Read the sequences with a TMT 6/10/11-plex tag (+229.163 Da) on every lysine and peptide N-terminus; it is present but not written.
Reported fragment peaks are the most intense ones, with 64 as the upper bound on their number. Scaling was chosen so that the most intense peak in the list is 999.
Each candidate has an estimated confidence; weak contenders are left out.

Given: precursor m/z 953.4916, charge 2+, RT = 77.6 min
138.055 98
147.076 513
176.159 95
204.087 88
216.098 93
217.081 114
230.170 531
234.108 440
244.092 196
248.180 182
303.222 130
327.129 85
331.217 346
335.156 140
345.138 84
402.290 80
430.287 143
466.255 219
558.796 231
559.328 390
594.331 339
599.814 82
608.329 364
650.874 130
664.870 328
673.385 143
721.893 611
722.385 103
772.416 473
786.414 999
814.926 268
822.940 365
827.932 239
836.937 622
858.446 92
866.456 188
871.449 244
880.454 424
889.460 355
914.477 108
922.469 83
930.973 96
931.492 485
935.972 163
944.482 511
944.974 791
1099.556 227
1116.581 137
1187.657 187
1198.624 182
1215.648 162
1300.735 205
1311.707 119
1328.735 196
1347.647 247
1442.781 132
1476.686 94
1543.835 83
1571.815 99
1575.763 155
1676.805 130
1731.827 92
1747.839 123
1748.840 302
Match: TVETRDGQVINETSQ (prob. 99%)
PTMs: only the fixed ones
Mass error: +2.3 ppm
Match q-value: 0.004
Taxon: Homo sapiens
Order taken from the database: T4-Q8
Marked peaks:
138.055 98 ?
147.076 513 y1
176.159 95 ?
204.087 88 ?
216.098 93 y2-H2O
217.081 114 y2-NH3
230.170 531 intact tag
234.108 440 y2
244.092 196 internal NE
248.180 182 ?
303.222 130 a1
327.129 85 internal NET-H2O
331.217 346 b1
335.156 140 y3
345.138 84 internal NET
402.290 80 a2
430.287 143 b2
466.255 219 ?
558.796 231 b8^2
559.328 390 b3
594.331 339 ?
599.814 82 b9-NH3^2
608.329 364 b9^2
650.874 130 ?
664.870 328 b10^2
673.385 143 ?
721.893 611 b11^2
722.385 103 ?
772.416 473 ?
786.414 999 b12^2
814.926 268 ?
822.940 365 ?
827.932 239 b13-H2O^2
836.937 622 b13^2
858.446 92 ?
866.456 188 ?
871.449 244 b14-H2O^2
880.454 424 b14^2
889.460 355 ?
914.477 108 b6-NH3
922.469 83 ?
930.973 96 ?
931.492 485 ?
935.972 163 ?
944.482 511 p-H2O^2
944.974 791 p-NH3^2
1099.556 227 b8-NH3
1116.581 137 b8
1187.657 187 a9
1198.624 182 b9-NH3
1215.648 162 b9
1300.735 205 a10
1311.707 119 b10-NH3
1328.735 196 b10
1347.647 247 y12
1442.781 132 b11
1476.686 94 y13
1543.835 83 a12
1571.815 99 b12
1575.763 155 y14
1676.805 130 ?
1731.827 92 ?
1747.839 123 ?
1748.840 302 ?

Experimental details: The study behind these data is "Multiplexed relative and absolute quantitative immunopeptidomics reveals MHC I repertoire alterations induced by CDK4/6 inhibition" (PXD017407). The sample analysed here came from Homo sapiens. Sample details: strain: IPC-298; material: cultured cells; extract: MHC class I immunoprecipitated peptides. Digestion of the proteins employed trypsin. Which instrument and fragmentation? Q Exactive HF and HCD.